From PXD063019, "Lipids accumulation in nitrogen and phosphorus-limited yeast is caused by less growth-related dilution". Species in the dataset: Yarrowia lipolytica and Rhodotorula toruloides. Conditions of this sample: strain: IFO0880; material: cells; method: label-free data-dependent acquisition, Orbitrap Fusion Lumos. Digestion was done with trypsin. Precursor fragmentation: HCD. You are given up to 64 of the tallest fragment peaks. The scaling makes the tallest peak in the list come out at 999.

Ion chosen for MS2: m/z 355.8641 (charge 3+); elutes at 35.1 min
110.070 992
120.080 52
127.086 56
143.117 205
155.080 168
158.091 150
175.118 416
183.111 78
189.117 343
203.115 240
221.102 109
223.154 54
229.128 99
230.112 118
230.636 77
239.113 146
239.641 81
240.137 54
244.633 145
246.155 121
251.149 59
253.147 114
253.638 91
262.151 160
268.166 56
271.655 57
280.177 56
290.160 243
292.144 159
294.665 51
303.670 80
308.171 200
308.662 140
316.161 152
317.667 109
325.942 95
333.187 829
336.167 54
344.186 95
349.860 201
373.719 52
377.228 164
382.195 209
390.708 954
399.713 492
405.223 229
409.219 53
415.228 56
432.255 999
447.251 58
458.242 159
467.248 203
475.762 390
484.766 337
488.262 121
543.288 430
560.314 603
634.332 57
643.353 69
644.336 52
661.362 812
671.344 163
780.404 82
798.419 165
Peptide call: PGIHTQVSAR
Probability: 0.99
Modifications: none; Elemental formula: C45H76N16O14; Precursor error: -2.1 ppm; Bonds covered: 9 of 9; Termini: one end was not made by the enzyme
Ions assigned: 110.070: immonium H, 127.086: a2, 155.080: b2, 158.091: y1-NH3, 175.118: y1, 203.115: b4++, 221.102: HT-H2O internal, 223.154: IH-CO internal, 229.128: y2-NH3, 230.112: TQ internal, 239.113: HT internal, 244.633: b5-H2O++, 246.155: y2, 251.149: IH internal, 253.638: b5++, 268.166: b3, 271.655: y5-H2O++, 308.171: GIH internal, 308.662: b6-H2O++, 316.161: y3-NH3, 317.667: b6++, 333.187: y3, 349.860: precursor-H2O+++, 377.228: a4, 390.708: y7-H2O++, 399.713: y7++, 405.223: b4, 409.219: GIHT internal, 415.228: y4-NH3, 432.255: y4, 447.251: y8-H2O++, 475.762: y9-H2O++, 484.766: y9++, 488.262: b5-H2O, 543.288: y5-NH3, 560.314: y5, 634.332: b6, 643.353: y6-H2O, 644.336: y6-NH3, 661.362: y6, 780.404: y7-H2O, 798.419: y7